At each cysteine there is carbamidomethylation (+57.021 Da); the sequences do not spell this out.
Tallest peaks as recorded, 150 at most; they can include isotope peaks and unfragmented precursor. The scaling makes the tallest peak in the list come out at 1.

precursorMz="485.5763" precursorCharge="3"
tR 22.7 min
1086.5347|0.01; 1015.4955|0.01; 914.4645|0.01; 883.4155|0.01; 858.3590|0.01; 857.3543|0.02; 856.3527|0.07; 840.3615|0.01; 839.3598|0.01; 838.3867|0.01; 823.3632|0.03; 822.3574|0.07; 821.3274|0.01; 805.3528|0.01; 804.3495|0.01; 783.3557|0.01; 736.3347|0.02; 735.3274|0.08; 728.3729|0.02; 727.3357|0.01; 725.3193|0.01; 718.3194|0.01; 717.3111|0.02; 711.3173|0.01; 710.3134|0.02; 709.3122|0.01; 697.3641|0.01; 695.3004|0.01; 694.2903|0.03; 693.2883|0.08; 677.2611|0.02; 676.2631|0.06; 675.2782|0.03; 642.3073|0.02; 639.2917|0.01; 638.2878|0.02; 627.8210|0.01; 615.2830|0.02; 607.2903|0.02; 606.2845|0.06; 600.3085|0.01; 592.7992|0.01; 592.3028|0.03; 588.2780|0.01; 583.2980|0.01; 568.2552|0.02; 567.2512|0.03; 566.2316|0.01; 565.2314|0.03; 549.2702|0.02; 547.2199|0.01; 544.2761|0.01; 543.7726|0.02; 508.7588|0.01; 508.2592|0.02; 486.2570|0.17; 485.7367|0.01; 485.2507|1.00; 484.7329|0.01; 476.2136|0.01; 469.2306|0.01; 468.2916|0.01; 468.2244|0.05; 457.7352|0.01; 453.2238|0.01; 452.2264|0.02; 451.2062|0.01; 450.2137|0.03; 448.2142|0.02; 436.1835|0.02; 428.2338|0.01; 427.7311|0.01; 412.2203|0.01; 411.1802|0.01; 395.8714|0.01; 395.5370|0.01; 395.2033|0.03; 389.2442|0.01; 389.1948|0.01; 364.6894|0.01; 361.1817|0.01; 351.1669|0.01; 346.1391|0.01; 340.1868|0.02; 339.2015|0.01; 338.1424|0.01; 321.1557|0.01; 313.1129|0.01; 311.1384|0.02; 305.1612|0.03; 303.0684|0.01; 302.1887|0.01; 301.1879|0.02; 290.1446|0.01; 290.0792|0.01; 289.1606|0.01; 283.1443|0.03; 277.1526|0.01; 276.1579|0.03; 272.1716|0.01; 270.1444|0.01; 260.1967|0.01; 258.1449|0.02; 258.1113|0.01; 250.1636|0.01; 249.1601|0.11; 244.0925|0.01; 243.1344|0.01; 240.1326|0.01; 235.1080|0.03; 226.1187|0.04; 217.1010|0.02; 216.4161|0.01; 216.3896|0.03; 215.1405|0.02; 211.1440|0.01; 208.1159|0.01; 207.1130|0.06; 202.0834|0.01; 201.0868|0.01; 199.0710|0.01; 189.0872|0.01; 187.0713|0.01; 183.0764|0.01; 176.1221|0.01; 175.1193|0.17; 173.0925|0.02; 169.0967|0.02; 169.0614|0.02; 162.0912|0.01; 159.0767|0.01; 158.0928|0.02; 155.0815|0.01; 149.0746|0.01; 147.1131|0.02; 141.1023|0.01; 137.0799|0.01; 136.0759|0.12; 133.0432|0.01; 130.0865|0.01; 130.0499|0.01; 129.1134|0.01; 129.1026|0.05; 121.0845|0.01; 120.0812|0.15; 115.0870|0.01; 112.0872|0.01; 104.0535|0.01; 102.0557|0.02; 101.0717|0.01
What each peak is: 102.0557 [a1], 129.1026 [y1-H2O], 130.0865 [y1-NH3], 147.1131 [y1], 173.0925 [a2], 183.0764 [b2-H2O], 201.0868 [b2], 301.1879 [y3], 302.1887 [y3 isotope], 351.1669 [b4-H2O], 395.2033 [y12+++], 395.5370 [y12+++ isotope], 395.8714 [y12+++ 2nd isotope], 412.2203 [y4-H2O], 457.7352 [y9++], 508.2592 [y10++], 508.7588 [y10++ isotope], 543.7726 [y11++], 544.2761 [y11++ isotope], 583.2980 [y12-H2O++], 592.3028 [y12++], 592.7992 [y12++ isotope], 627.8210 [y13++], 642.3073 [y6], 914.4645 [y9], 1015.4955 [y10], 1086.5347 [y11]
Peptide matches:
* EAAPATGSKPDEPGK, good, 85%
Modified residues: none
Elemental formula: C61H99N17O24
Theoretical neutral mass: 1453.7049 Da
Error: +1.5 ppm
Intensity explained: 10%
Backbone bonds with an ion: 8 of 14
Protein match: Neuromodulin (GAP43, P17677)
Termini: one end was not made by the enzyme
Residues the ladder does not order: E1-A2, G7-K9, P10-E12, P13-G14

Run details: Sample species: Homo sapiens. Conditions of this sample: material: brain tissue; clinical group: idiopathic Parkinson's disease. The protease used was trypsin. Instrument: Q Exactive HF; fragmentation: HCD.